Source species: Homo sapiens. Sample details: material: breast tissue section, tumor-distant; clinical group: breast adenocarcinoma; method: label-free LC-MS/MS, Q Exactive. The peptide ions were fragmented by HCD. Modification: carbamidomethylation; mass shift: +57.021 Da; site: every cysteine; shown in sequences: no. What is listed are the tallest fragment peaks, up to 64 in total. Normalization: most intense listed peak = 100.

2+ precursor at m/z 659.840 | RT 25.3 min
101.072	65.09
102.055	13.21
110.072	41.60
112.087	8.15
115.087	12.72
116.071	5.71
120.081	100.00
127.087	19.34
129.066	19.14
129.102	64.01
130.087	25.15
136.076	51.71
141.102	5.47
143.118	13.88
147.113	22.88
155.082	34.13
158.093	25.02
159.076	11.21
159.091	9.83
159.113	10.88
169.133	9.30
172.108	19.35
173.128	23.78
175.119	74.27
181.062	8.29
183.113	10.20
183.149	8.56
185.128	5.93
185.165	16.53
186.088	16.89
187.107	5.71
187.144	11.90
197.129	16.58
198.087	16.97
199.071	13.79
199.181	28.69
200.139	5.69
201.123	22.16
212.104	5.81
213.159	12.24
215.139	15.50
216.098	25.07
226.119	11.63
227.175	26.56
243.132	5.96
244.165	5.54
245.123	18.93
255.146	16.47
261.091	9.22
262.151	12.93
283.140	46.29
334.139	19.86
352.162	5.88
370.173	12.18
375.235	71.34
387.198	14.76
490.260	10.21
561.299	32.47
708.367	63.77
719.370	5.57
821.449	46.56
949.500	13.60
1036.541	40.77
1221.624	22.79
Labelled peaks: 175.119 is y1, 262.151 is y2, 375.235 is y3, 490.260 is y4, 561.299 is y5, 708.367 is y6, 821.449 is y7, 1036.541 is y9, 1221.624 is y11, 155.082 is b2, 283.140 is b3, 370.173 is b4, 158.093 is y1-NH3, 245.123 is y2-NH3, 352.162 is b4-H2O, 127.087 is a2, 255.146 is a3, 173.128 is int LS-CO, 183.113 is int LS-H2O, 186.088 is int GQ, 198.087 is int QS-H2O, 201.123 is int LS, 216.098 is int QS, 334.139 is int FAD, 101.072 is imm. Q, 112.087 is imm. R-NH3, 120.081 is imm. F
Possible identities:
- PGQSQLFADLSR, 99%
Mods: none; Formula: C57H91N17O19; Theoretical neutral mass: 1317.6677 Da; Explained intensity: 60%; Bond coverage: 11 of 11; Observed mass: 1317.665 Da